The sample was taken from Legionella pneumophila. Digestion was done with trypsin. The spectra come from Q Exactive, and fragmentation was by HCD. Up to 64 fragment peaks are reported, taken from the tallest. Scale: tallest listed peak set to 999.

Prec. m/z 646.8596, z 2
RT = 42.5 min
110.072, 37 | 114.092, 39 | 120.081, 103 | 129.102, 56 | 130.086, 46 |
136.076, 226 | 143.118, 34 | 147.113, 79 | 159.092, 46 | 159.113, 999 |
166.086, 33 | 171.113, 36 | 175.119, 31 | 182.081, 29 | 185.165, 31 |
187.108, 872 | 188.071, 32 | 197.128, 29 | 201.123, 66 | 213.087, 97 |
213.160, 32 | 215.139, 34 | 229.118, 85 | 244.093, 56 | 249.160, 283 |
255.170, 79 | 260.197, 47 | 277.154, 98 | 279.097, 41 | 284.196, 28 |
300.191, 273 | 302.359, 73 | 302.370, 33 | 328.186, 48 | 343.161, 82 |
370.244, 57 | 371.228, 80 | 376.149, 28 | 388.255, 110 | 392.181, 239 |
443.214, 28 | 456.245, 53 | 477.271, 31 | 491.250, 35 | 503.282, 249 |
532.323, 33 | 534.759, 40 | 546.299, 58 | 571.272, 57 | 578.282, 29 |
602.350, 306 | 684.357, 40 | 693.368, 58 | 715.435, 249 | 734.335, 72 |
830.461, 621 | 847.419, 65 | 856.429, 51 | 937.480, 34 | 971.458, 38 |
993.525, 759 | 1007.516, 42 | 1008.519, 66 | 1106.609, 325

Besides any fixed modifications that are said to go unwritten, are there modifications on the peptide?
No modifications to list.

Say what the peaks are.
y1 +K 147.113, y2 +I 260.197, y3 +Q 388.255, y4 +D 503.282, y5 +V 602.350, y6 +I 715.435, y7 +D 830.461, y8 +Y 993.525, y9 +I 1106.609, b2 +SV 187.108, b3 +I 300.191, b5 +YD 578.282, y1-H2O 129.102, y1-NH3 130.086, y3-H2O 370.244, y3-NH3 371.228, a2 159.113, internal-VI-CO 185.165, internal-DI-CO 201.123, internal-VI 213.160, internal-DI 229.118, internal-DQ 244.093, internal-IY-CO 249.160, internal-IY 277.154, internal-YD 279.097, internal-DIV 328.186, internal-VDQ 343.161, internal-IYD 392.181, internal-DIVD 443.214, internal-IVDQ 456.245, internal-VIYD 491.250, Imm-Y 136.076

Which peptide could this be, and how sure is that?
SVIYDIVDQIK (confident)

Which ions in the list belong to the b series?
b2, b3 and b5.

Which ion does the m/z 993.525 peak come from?
It is y8 at m/z 993.525: the last 8 residues (YDIVDQIK), charge 1+.